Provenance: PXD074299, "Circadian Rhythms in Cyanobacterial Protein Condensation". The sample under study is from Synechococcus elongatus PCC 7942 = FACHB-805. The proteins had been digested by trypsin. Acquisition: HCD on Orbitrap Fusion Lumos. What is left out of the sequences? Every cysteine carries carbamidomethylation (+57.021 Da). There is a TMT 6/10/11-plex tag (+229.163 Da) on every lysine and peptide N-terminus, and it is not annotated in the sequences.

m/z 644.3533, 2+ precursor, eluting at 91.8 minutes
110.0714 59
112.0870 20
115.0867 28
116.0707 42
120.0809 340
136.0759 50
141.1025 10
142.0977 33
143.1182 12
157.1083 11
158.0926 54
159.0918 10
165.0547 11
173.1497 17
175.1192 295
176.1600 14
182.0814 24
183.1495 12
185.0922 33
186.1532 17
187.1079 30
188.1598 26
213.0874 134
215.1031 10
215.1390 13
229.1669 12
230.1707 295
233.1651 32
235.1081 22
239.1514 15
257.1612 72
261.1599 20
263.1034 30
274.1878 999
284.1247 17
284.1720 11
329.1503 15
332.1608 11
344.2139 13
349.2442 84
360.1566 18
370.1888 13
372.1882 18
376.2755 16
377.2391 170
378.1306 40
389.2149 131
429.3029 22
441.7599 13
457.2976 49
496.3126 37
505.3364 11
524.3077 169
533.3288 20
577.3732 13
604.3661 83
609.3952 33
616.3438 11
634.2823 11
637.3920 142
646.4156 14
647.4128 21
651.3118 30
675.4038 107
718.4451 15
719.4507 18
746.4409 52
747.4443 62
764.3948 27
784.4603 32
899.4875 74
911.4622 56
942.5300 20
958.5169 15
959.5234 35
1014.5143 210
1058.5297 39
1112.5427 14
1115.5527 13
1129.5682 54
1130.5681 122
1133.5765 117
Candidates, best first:
1) FFIFDDVR (near certain, 99%)
Formula: C60[13C]4H91N12[15N]O15; Intensity explained: 68%; Bonds covered: 7 of 7; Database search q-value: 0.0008; Measured neutral mass: 1286.692 Da; Order not shown by the fragments: none
Annotation:
274.1878: y(2)
120.0809: immonium F
175.1192: y(1)
230.1707: intact tag
1014.5143: b(6)
377.2391: b(1)
524.3077: b(2)
637.3920: b(3)
389.2149: y(3)
349.2442: a(1)
899.4875: b(5)
257.1612: y(2)-NH3
911.4622: y(7)
158.0926: y(1)-NH3
378.1306: int FDD
496.3126: a(2)
609.3952: a(3)
233.1651: int FI-CO
784.4603: b(4)
651.3118: y(5)
187.1079: int DV-CO
263.1034: int FD
764.3948: y(6)
235.1081: int FD-CO
112.0870: immonium R-NH3
261.1599: int FI
372.1882: y(3)-NH3
157.1083: y(1)-H2O
634.2823: y(5)-NH3
215.1031: int DV